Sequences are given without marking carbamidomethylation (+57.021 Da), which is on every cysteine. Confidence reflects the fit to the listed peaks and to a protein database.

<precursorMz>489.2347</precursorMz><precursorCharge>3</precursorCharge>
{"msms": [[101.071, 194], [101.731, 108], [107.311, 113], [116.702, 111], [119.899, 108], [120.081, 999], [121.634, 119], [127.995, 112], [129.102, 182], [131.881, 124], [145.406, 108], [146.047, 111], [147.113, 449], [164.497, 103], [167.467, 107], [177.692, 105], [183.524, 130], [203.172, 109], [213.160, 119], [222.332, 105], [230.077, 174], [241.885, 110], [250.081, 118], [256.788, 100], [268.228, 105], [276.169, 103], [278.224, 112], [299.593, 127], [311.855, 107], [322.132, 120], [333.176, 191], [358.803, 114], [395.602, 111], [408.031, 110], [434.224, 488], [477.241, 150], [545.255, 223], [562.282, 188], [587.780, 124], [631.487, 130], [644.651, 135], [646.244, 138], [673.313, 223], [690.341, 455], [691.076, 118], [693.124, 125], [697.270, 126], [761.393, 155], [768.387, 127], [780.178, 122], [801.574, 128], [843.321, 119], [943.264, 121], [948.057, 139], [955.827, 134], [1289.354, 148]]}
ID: DNTQGFLQQTGEK
Confidence: 0.99
Mods: none
Calculated monoisotopic mass: 1464.6845 Da
Precursor error: -1.5 ppm
Bond coverage: 6 of 12
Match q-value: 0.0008
From protein: Seed maturation protein PM30 (PM30, Q9XET0)
Precursor neutral mass: 1464.682 Da
Explained peaks: 101.071 = imm. Q, 120.081 = imm. F, 129.102 = y1-H2O, 147.113 = y1, 230.077 = b2, 333.176 = y3, 434.224 = y4, 545.255 = y5-NH3, 562.282 = y5, 646.244 = b6-NH3, 673.313 = y6-NH3, 690.341 = y6

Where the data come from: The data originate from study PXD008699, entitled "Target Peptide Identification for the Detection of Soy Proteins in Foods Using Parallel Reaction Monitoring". Source species: Glycine max. Soy ingredients extracted in 50 mM Tris-HCl pH 8.6 with 6 M urea, 20 mM DTT, 1% PVPP; in-solution trypsin digestion, C18 spin column cleanup; LC-MS/MS top 10 data-dependent acquisition on Q Exactive Plus Orbitrap. Experimental condition: material: seed (soy ingredient); extract: Tris-HCl urea DTT PVPP buffer, tryptic digest. The proteins were cleaved with trypsin. Fragment ions were generated by HCD.